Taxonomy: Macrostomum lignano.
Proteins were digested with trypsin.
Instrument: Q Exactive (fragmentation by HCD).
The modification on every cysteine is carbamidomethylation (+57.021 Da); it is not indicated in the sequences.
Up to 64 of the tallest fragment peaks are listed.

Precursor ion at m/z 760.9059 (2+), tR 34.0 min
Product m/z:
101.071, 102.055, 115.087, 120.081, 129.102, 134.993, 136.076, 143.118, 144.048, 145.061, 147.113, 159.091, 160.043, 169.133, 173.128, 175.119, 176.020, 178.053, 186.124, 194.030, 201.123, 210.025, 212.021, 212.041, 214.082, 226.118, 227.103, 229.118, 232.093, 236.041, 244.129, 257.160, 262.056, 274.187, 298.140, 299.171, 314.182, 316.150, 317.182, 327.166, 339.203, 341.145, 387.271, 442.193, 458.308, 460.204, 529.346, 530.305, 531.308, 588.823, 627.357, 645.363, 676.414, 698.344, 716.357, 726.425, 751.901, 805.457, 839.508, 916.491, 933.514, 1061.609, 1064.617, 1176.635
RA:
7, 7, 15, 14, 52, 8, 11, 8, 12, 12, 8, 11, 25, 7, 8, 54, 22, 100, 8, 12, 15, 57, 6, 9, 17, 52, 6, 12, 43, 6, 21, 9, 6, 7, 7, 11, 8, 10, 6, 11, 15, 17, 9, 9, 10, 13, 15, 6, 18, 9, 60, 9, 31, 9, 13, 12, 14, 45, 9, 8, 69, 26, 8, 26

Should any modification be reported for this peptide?
No reportable modification.

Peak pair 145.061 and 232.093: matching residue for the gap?
Observed difference: 87.032. Matching residue: serine (S). Residue mass: 87.032.

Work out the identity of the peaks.
933.514 (y8); 175.119 (y1); 805.457 (y7); 232.093 (b3); 676.414 (y6); 1176.635 (y10); 1061.609 (y9); 244.129 (int. DK); 531.308 (y9²⁺); 214.082 (b3-H2O); 201.123 (int. SL); 529.346 (y5); 751.901 (prec-H2O²⁺); 120.081 (F immonium); 460.204 (b5); 716.357 (b7); 145.061 (b2); 229.118 (int. LD); 327.166 (b4-H2O); 458.308 (y4); 442.193 (b5-H2O); 698.344 (b7-H2O); 387.271 (y3); 257.160 (y2-NH3); 645.363 (y11²⁺); 588.823 (y10²⁺); 173.128 (int. SL-CO); 916.491 (y8-NH3); 274.187 (y2); 101.071 (Q immonium); 102.055 (E immonium)

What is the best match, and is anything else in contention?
{"SGSLDKQEFAALVR": 0.99}
Likely also present: VSENPVSCPENPQLVPGALNR (3+, m/z 759.71): 316.150 (b3); 530.305 (y5); 627.357 (y6); 726.425 (y7); 839.508 (y8); 1064.617 (y10)